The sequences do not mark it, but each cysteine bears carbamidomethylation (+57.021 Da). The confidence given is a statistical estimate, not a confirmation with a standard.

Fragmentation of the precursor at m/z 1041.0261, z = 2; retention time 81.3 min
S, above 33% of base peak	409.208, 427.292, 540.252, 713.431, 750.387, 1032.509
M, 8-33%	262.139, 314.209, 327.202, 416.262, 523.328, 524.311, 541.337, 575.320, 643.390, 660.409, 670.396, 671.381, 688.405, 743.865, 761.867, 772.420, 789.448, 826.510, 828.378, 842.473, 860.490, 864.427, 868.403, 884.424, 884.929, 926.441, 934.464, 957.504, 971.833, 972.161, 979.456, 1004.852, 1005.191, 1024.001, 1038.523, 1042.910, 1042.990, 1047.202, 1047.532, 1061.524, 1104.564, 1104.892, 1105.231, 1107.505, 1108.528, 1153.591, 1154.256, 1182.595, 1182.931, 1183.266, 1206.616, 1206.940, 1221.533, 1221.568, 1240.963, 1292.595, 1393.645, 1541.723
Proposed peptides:
  TLVLNFTANQDNPIMFDK - near certain, 99%
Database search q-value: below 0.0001 | Measured neutral mass: 2080.038 Da
Matched peaks: 750.387 = y6, 540.252 = y4, 409.208 = y3, 1032.509 = precursor-NH3++, 427.292 = b4, 979.456 = y8, 1393.645 = y12, 884.929 = y15++ isotope, 314.209 = b3, 671.381 = b6-NH3, 1221.568 = y10, 688.405 = b6, 860.490 = b8, 864.427 = y7, 1292.595 = y11, 541.337 = b5, 262.139 = y2, 1107.505 = y9, 884.424 = y15++, 789.448 = b7, 670.396 = b6-H2O, 327.202 = internal-VLN, 772.420 = b7-NH3, 761.867 = y13-H2O++, 842.473 = b8-H2O, 524.311 = b5-NH3, 523.328 = b5-H2O, 660.409 = a6, 957.504 = b9-NH3

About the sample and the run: The sample analysed here came from Adineta vaga. Proteins were proteolysed with trypsin. Acquisition instrument: timsTOF Pro.